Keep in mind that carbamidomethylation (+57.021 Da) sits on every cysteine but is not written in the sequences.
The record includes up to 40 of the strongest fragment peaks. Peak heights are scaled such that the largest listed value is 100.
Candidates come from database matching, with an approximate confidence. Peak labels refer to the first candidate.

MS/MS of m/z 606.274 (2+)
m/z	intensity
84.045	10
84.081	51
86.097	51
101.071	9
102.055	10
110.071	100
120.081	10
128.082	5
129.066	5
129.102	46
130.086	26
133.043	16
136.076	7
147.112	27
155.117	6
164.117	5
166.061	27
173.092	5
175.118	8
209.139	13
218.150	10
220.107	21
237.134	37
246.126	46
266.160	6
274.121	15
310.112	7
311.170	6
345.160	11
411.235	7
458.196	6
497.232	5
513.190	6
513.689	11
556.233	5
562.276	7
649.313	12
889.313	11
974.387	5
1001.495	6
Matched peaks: y1 +K 147.112 | y2 +A 218.150 | y5 +SEQ 562.276 | y6 +S 649.313 | b2 +CL 274.121 | b3 +A 345.160 | y1-H2O 129.102 | y1-NH3 130.086 | a1 133.043 | a2 246.126 | Imm-E-H2O 84.045 | Imm-K-NH3 84.081 | Imm-L/I 86.097 | Imm-Q 101.071 | Imm-E 102.055
Sequence: CLAW(diox)SSEQAK (strong, 90%)
Calculated mass: 1210.5288 Da
Cleavages seen: 6 of 9

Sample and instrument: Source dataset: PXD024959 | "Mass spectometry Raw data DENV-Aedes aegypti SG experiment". The study's record names Aedes aegypti and Dengue virus. Protein digestion was performed with trypsin.